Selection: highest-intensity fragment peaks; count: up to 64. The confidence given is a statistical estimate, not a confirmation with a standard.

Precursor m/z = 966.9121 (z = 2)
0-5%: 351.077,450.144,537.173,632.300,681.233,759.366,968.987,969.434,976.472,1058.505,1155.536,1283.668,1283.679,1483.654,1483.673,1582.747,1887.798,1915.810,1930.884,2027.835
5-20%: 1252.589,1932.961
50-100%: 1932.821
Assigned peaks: y8 (1155.536), y9 (1252.589), y12 (1483.673), y13 (1582.747), b2 (351.077), b3 (450.144), b4 (537.173), b6 (681.233), p (1932.821)
Matches:
1. C[+119.0041]QVSGSPPHYFYWSR, tentative

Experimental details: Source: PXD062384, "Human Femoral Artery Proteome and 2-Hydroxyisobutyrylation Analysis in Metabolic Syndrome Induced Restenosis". The sample under study is from Homo sapiens. enzyme=trypsin. Instrument for these spectra: timsTOF Pro. Fragment peaks have been charge-reduced to 1+ wherever their charge could be determined.